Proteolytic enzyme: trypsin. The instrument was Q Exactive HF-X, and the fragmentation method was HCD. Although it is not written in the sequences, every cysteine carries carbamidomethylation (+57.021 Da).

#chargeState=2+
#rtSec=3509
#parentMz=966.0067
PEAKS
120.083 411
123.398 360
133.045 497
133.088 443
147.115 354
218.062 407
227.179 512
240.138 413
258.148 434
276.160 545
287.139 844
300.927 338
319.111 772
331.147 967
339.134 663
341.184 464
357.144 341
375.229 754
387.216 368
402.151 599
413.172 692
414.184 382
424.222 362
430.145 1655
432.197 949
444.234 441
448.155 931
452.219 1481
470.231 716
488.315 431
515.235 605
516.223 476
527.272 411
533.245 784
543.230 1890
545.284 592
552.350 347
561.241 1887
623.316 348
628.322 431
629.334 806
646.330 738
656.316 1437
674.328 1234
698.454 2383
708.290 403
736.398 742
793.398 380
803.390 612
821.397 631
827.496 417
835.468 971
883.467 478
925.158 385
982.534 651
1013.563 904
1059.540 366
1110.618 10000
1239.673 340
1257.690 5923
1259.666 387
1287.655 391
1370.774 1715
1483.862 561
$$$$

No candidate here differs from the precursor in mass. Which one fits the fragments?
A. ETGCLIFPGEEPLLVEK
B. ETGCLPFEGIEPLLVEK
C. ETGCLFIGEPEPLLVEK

A; ETGCLIFPGEEPLLVEK.

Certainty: 0.99
Annotated peaks:
mz,ion
147.115,y1
276.160,y2
375.229,y3
488.315,y4
698.454,y6
827.496,y7
1013.563,y9
1110.618,y10
1257.690,y11
1370.774,y12
1483.862,y13
448.155,b4
561.241,b5
674.328,b6
821.397,b7
258.148,y2-H2O
1239.673,y11-H2O
430.145,b4-H2O
543.230,b5-H2O
656.316,b6-H2O
803.390,b7-H2O
533.245,a5
646.330,a6
793.398,a7
218.062,internal-GC
227.179,internal-LI
319.111,internal-TGC
331.147,internal-GCL
413.172,internal-PGEE
432.197,internal-TGCL
444.234,internal-GCLI
552.350,internal-PLLVE
623.316,internal-PGEEPL
120.083,imm F
133.045,imm C(cam)